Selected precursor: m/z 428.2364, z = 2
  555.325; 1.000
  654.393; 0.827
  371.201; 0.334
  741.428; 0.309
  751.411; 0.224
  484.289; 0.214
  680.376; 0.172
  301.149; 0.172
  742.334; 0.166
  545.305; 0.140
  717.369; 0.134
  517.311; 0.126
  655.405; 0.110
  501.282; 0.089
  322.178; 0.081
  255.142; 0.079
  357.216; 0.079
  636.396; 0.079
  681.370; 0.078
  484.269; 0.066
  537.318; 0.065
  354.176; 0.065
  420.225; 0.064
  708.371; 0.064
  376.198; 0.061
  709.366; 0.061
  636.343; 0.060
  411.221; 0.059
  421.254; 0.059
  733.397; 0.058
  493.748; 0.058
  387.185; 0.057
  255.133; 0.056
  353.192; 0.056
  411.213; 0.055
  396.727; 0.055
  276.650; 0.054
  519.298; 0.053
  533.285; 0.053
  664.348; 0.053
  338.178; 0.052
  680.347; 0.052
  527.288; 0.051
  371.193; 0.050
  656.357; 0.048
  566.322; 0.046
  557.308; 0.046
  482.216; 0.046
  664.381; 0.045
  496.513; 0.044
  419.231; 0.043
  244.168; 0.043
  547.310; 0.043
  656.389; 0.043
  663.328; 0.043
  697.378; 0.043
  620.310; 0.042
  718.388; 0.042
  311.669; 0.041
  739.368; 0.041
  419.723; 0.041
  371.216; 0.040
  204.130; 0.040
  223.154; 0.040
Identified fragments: 301.149 is b3, 311.669 is b6++, 353.192 is y3-H2O, 354.176 is b4-H2O, 371.201 is y3, 371.216 is y7++, 419.231 is p-H2O++, 419.723 is p-NH3++, 421.254 is VAIH internal, 484.289 is y4, 537.318 is y5-H2O, 555.325 is y5, 654.393 is y6, 681.370 is a7, 709.366 is b7, 741.428 is y7
Top candidate: NSVAIHSK
Confidence: 0.99
Other possibilities: n/a
Modified residues: none
Formula: C36H62N12O12
Monoisotopic mass: 854.4610 Da
Precursor error: -3.2 ppm
Bond coverage: 7 of 7
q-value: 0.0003
Protein: Uncharacterized protein (NEF87_002707, A0ABY6HU78)
Position in protein: 58-65
Taxon: Candidatus Lokiarchaeum
Neutral mass: 854.458 Da

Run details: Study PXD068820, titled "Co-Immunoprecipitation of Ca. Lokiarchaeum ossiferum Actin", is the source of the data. Sample organism: Candidatus Lokiarchaeum ossiferum. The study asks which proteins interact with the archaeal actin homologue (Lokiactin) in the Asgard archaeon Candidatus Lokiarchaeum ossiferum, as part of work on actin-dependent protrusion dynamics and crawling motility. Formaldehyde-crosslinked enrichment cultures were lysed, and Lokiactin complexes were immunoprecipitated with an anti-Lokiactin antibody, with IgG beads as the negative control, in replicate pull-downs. Recorded for this sample: material: formaldehyde-crosslinked cell lysate; treatment: anti-Lokiactin antibody pull-down; extract: immunoprecipitation, on-bead digest. Proteins were digested with trypsin. The instrument was timsTOF HT.